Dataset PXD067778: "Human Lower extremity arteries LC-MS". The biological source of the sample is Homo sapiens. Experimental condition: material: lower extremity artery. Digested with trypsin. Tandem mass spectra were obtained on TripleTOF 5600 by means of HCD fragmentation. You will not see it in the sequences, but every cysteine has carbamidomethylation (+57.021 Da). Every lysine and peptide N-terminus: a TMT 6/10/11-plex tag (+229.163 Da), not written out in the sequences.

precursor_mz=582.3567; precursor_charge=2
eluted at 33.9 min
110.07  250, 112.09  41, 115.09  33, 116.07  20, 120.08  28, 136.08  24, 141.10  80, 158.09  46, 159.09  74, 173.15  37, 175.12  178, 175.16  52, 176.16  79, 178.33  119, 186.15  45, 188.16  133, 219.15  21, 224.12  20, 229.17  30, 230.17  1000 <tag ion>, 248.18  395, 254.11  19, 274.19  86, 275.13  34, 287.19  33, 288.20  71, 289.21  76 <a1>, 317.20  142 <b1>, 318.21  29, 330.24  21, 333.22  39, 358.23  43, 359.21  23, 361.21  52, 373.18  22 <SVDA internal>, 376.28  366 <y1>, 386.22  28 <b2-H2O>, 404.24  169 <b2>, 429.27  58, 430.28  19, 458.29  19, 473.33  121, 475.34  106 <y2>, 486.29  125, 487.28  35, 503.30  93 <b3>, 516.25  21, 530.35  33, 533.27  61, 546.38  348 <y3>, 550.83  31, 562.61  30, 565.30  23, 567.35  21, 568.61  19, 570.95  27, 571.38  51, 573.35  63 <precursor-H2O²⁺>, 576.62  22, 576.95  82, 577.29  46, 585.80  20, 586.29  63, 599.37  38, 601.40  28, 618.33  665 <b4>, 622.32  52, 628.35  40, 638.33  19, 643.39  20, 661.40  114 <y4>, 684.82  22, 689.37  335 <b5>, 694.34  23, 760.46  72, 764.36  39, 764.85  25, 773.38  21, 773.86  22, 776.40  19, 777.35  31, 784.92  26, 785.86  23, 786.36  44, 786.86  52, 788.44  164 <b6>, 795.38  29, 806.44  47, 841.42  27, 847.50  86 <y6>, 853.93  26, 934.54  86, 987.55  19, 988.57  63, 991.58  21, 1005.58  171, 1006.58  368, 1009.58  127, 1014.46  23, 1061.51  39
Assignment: SSVDAVK [0.99]
PTMs: only the fixed ones; Monoisotopic mass: 1162.6963 Da; Error: +2.2 ppm; Bonds covered: 6 of 6; Source protein: Collagen alpha-1(VI) chain (COL6A1, P12109); Protein positions: 115-121; Organism: Homo sapiens